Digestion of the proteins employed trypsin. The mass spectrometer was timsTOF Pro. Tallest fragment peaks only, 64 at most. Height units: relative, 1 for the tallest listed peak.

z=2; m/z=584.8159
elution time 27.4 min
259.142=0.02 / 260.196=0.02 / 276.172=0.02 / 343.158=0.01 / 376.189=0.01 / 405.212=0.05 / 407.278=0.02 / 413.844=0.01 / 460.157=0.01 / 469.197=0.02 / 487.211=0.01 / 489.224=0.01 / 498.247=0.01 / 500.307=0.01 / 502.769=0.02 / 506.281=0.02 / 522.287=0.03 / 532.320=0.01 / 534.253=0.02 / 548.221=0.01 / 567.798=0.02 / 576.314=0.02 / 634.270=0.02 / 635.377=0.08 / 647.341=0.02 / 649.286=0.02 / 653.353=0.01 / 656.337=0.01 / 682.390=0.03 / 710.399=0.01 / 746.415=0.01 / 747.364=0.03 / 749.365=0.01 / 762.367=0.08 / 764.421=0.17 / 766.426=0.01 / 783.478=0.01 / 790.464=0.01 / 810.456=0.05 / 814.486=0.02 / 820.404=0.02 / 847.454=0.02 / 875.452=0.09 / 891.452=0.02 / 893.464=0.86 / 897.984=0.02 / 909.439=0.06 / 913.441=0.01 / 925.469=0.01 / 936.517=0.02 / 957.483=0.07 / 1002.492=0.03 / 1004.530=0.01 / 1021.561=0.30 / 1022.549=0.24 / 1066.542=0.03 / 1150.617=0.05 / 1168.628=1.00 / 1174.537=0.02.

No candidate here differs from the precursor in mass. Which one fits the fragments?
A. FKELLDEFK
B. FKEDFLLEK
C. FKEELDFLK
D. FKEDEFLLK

C; FKEELDFLK. Series b and y, matched ions: 7 for A, 5 for B, 12 for C and 8 for D.

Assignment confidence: very strong
Matched peaks: precursor = 1168.628 | y7 = 893.464 | y8 = 1021.561 | y6 = 764.421 | y7-18 = 875.452 | y5 = 635.377 | b6 = 762.367 | b7 = 909.439 | b3 = 405.212 | y4 = 522.287 | y8-17^2 = 502.769 | b2 = 276.172 | b2-17 = 259.142 | b5 = 647.341 | precursor-17^2 = 576.314 | y2 = 260.196 | b4 = 534.253 | y8-17 = 1004.530 | LDF internal = 376.189 | y6-18 = 746.415